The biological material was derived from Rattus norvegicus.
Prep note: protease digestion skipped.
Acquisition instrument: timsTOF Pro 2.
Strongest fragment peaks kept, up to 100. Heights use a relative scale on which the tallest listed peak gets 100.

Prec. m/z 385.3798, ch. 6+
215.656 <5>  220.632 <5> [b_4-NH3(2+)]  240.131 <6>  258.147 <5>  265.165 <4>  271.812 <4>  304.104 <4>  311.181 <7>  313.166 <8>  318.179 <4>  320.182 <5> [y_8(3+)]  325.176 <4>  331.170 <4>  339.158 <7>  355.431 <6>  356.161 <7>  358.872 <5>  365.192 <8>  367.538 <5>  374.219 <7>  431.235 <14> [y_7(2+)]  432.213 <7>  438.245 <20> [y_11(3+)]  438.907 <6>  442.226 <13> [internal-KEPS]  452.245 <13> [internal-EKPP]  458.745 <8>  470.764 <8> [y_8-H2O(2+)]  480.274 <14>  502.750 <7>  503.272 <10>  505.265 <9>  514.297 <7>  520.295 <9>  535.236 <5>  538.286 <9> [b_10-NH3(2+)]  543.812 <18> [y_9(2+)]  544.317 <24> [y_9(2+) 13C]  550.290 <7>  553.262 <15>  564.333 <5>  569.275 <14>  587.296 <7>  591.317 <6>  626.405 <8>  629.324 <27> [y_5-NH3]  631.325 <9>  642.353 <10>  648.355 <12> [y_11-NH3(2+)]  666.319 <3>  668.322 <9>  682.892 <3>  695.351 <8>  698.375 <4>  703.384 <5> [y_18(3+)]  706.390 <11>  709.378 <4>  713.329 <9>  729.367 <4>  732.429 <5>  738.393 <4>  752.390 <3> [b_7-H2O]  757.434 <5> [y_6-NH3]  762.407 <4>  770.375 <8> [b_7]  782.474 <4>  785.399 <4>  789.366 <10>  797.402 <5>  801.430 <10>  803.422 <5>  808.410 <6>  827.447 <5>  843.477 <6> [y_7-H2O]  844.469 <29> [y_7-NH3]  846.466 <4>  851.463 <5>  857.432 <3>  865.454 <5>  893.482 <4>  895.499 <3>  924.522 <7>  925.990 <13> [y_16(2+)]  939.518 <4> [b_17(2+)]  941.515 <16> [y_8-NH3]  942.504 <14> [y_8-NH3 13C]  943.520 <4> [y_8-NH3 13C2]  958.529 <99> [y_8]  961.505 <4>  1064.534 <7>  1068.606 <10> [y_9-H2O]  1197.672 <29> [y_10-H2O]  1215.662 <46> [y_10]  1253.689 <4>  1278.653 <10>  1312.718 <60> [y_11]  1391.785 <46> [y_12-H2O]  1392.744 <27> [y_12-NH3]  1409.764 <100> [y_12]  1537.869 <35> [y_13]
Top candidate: KAKEPSEKPPEKPSKSERVR (secure, 99%)
Calculated mass: 2306.2706 Da
Error: -15.4 ppm
Matched intensity: 63%
Backbone bonds with an ion: 10 of 19
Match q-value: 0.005